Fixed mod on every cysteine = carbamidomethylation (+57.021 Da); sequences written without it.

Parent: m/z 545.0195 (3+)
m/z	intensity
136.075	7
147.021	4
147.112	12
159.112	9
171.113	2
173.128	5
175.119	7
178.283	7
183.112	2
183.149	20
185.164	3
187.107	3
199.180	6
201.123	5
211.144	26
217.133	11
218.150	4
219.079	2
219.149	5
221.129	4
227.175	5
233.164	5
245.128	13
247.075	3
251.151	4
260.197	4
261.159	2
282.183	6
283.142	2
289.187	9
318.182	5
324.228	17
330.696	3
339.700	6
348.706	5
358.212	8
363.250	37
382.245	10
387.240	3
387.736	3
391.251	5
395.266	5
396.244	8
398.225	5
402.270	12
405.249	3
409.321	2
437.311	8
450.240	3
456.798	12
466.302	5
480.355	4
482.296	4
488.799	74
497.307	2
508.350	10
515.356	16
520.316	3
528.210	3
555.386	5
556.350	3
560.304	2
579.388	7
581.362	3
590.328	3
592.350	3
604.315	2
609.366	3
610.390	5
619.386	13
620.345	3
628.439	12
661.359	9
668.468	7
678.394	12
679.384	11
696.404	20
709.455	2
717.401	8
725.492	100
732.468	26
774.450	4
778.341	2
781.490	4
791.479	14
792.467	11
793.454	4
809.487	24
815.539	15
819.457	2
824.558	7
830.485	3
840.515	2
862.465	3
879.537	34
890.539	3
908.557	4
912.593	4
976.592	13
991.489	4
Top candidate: QAKPLASLVPLILAAK
Assignment confidence: 99%
Next best: nothing close
Modifications: none; Formula: C77H137N19O19; Monoisotopic mass: 1632.0338 Da; Precursor mass error: +1.7 ppm; Explained intensity: 43%; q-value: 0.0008; Residues the ladder does not order: Q1-A6
Identified fragments:
y1	147.112
y2	218.150
y3	289.187
y4	402.270
y5	515.356
y6	628.439
y7	725.492
y7^2+	363.250
y8	824.558
b6	609.366
b7	696.404
b7^2+	348.706
b8	809.487
b8^2+	405.249
b9	908.557
y2-17	201.123
b5-17^2+	261.159
b6-17	592.350
b7-18	678.394
b7-18^2+	339.700
b8-18	791.479
b8-17	792.467
b8-18^2+	396.244
b9-18	890.539
a8	781.490
int(PLA)	282.183
int(PLI)	324.228
int(PLIL)	437.311
int(PLASL)	482.296
int(PLILA)	508.350
int(PLILAA)	579.388
int(PLASLV)	581.362

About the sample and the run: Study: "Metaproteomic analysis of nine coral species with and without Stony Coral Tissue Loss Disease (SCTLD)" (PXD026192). Proteins were proteolysed with trypsin. Mass spectrometer used: Orbitrap Fusion Lumos.